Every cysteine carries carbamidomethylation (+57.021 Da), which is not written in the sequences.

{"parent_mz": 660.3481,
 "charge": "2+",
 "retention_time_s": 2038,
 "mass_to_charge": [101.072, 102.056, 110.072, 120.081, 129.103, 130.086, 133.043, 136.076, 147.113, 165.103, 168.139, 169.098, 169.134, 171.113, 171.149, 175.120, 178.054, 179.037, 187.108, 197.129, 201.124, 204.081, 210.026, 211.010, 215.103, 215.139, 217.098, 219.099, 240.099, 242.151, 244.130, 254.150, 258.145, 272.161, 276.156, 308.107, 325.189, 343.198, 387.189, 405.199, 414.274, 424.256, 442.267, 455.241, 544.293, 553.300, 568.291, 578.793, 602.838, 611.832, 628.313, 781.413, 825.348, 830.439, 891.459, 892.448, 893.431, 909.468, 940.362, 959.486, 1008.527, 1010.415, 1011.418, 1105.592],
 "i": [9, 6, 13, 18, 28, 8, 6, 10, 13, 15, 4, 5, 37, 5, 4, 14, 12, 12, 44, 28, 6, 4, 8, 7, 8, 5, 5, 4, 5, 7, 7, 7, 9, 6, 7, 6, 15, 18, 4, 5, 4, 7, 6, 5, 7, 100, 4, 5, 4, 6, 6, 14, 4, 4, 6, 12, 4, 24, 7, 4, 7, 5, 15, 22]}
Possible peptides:
1. DVPVQTFKEEK (confidence 0.99)
Elemental formula: C59H94N14O20
Calculated mass: 1318.6769 Da
Cleavages seen: 7 of 10
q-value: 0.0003
Neutral mass: 1318.682 Da
Annotation: 101.072 is immonium Q, 102.056 is immonium E, 120.081 is immonium F, 129.103 is y1-H2O, 130.086 is y1-NH3, 147.113 is y1, 169.134 is int VP-CO, 187.108 is a2, 197.129 is int VP, 215.103 is b2, 258.145 is y2-H2O, 276.156 is y2, 325.189 is int PVQ, 387.189 is y3-H2O, 405.199 is y3, 424.256 is int VPVQ, 455.241 is y7++, 544.293 is y9-H2O++, 553.300 is y9++, 602.838 is y10++, 781.413 is y6, 891.459 is y7-H2O, 892.448 is y7-NH3, 909.468 is y7, 1105.592 is y9

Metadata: Proteolysis was carried out with trypsin. Mass spectrometer Q Exactive, fragmentation HCD.